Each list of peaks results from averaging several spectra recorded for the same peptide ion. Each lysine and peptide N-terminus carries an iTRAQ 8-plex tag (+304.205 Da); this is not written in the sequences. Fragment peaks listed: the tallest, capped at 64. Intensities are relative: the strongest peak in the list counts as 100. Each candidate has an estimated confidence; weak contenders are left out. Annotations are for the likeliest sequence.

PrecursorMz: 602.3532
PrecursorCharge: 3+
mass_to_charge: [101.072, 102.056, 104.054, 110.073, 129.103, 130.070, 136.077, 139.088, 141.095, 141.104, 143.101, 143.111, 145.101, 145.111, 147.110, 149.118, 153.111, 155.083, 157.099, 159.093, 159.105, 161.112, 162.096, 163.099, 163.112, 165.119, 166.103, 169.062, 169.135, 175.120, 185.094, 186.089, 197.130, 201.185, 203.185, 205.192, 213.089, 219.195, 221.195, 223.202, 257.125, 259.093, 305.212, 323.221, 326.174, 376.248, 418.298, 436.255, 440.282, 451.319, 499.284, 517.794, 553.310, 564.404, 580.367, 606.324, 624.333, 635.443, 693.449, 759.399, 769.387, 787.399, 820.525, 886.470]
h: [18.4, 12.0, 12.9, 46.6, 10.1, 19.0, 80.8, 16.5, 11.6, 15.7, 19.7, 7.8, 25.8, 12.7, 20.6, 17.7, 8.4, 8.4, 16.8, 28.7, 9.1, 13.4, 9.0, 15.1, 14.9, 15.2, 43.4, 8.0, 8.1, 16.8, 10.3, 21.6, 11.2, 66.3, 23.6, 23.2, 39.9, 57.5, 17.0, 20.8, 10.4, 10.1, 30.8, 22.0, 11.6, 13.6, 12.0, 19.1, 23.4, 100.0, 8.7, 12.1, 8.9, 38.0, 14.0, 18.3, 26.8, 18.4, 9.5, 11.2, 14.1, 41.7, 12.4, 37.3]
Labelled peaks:
| m/z | ion |
|---|---|
| 101.072 | immonium Q |
| 104.054 | immonium M |
| 136.077 | immonium Y |
| 257.125 | int(GQA) |
| 305.212 | intact tag |
| 436.255 | b1 |
| 451.319 | y1 |
| 564.404 | y2 |
| 606.324 | b3-H2O |
| 624.333 | b3 |
| 635.443 | y3 |
| 759.399 | a4 |
| 769.387 | b4-H2O |
| 787.399 | b4 |
| 820.525 | y5 |
| 886.470 | b5 |
Match: MTSYVVGQALK (confidence 99%)
PTMs: only the fixed ones; Formula: C67[13C]14H137N19[15N]2O22S; Calculated monoisotopic mass: 1804.0378 Da; Matched intensity: 36%; Organism: Escherichia coli; Stretches of unproven order: T2-S3, G7-Q8

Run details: Species: Escherichia coli. Fragmentation type: HCD.